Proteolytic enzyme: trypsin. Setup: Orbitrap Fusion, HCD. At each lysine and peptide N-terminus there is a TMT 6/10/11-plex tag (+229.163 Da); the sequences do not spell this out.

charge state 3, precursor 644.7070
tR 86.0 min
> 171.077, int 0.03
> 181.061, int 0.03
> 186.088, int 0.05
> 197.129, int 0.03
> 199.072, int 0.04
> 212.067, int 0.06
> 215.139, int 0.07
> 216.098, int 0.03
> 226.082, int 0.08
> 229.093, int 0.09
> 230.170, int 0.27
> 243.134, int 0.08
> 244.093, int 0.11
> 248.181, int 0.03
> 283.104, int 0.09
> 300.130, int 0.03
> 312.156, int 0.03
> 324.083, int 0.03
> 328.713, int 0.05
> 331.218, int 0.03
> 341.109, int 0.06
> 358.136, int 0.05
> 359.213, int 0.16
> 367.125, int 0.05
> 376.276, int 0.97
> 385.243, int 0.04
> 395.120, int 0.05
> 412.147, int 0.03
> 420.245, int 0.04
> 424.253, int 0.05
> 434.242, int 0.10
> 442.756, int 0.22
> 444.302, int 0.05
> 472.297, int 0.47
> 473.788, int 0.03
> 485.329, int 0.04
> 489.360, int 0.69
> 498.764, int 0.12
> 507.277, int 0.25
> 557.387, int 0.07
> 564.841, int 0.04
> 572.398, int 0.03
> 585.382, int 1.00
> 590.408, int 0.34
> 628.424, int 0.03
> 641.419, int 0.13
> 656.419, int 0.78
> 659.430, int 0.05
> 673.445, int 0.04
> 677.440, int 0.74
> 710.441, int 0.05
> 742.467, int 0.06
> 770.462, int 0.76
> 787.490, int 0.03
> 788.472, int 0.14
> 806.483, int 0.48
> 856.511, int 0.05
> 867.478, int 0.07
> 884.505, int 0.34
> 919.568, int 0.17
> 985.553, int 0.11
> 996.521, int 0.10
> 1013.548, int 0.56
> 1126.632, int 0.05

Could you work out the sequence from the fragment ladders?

The neutral mass is 1931.099 Da for the 3+ precursor at m/z 644.7070.

y ions read from the C-terminal end; the starting point is water plus a proton (19.018):
y1 376.276: +357.258 = K(+229.16)
y2 489.360: +113.084 = L/I
y3 590.408: +101.048 = T
y4 677.440: +87.032 = S
y5 806.483: +129.043 = E
y6 919.568: +113.085 = L/I
How far from the last y ion to MH+? 1012.54 = an unresolved gap

Reading from the N-terminal end, the b series starts at a proton (1.007):
b1 359.213: +358.206 = E with the terminal +229.16
b2 472.297: +113.084 = L/I
b3 585.382: +113.085 = L/I
b4 656.419: +71.037 = A
b5 770.462: +114.043 = N
b6 884.505: +114.043 = N
b7 1013.548: +129.043 = E
b8 1126.632: +113.084 = L/I

Assigned peptide ELLANNELESTLK, theoretical mass 1931.098 Da. The mass differences alone cannot distinguish L from I.

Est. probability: 99%
Identified fragments: {"b3": 585.382, "y1": 376.276, "b4": 656.419, "b5": 770.462, "y4": 677.440, "y2": 489.360, "b7": 1013.548, "y5": 806.483, "b2": 472.297, "y3": 590.408, "b6": 884.505, "intact tag": 230.170, "y6": 919.568, "b1": 359.213, "y5-H2O": 788.472, "a7": 985.553, "internal-NE": 244.093, "b7-NH3": 996.521, "internal-NN": 229.093, "internal-NE-H2O": 226.082, "internal-EL": 243.134, "internal-TL": 215.139, "a3": 557.387, "b6-NH3": 867.478, "a5": 742.467, "b8": 1126.632, "a2": 444.302, "a6": 856.511, "internal-NNE": 358.136, "y4-H2O": 659.430, "internal-AN": 186.088, "y3-H2O": 572.398, "internal-TL-H2O": 197.129, "internal-NE-CO": 216.098, "internal-ANN": 300.130, "a4": 628.424, "a1": 331.218}